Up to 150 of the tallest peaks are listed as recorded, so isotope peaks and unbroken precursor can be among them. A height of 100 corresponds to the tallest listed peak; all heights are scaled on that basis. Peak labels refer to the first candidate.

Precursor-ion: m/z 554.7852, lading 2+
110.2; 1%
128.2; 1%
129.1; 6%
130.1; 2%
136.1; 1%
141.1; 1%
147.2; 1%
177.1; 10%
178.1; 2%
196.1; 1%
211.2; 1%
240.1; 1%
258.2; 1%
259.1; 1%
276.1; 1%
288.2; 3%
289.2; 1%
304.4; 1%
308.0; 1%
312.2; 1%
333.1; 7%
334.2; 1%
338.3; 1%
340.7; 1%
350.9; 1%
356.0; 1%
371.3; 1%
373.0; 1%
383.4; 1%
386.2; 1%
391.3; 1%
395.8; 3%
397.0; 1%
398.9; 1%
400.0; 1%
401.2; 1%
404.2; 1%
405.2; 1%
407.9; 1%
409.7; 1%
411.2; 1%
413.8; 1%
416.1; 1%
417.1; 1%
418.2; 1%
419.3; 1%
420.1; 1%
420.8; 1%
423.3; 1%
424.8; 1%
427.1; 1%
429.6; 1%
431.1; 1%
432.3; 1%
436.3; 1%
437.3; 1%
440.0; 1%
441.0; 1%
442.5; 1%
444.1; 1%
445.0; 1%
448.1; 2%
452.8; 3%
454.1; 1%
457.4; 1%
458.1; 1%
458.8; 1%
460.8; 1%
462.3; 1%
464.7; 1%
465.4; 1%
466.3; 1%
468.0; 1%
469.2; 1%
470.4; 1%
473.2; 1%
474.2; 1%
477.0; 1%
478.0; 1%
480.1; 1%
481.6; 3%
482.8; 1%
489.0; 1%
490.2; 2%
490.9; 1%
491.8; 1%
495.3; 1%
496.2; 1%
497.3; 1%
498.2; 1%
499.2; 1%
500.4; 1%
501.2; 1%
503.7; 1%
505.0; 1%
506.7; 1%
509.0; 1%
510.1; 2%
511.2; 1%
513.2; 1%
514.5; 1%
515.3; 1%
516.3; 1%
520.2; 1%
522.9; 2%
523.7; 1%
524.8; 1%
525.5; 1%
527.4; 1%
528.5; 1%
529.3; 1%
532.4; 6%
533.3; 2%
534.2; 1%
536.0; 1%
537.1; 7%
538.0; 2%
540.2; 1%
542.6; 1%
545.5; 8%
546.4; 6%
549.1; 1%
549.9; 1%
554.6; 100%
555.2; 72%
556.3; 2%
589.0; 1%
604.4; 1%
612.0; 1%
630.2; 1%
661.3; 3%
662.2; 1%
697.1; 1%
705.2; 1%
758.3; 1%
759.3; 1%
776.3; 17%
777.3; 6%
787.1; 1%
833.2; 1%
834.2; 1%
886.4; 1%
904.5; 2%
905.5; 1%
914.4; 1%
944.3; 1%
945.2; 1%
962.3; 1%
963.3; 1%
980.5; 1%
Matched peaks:
y1 +K: 147.2
y2 +E: 276.1
y3 +K: 404.2
y4 +E: 533.3
y6 +GA: 661.3
y7 +D: 776.3
y8 +K: 904.5
y8++: 452.8
b2 +[+57.0215]-FK: 333.1
b3 +D: 448.1
b6 +GAE: 705.2
b8 +KE: 962.3
b8++: 481.6
y1-H2O: 129.1
y3-H2O: 386.2
y7-H2O: 758.3
y8-H2O: 886.4
b3-NH3: 431.1
a1: 177.1
p-H2O++: 545.5
y3 isotope: 405.2
y4 isotope: 534.2
y6 isotope: 662.2
y7-H2O isotope: 759.3
y7 isotope: 777.3
y8 isotope: 905.5
b8 isotope: 963.3
Assignment: [+57.0215]-FKDGAEKEK
Match confidence: very likely, 85%
Other contenders: something else - long shot, 15%
PTMs: carbamidomethylation on the N-terminus
Formula: C48H77N13O17
Calculated mass: 1107.5560 Da
Bond coverage: 7 of 8
Observed mass: 1107.556 Da

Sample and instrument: enzyme=trypsin. Fragmented by HCD. Expect fragment mass errors of up to 0.5 m/z.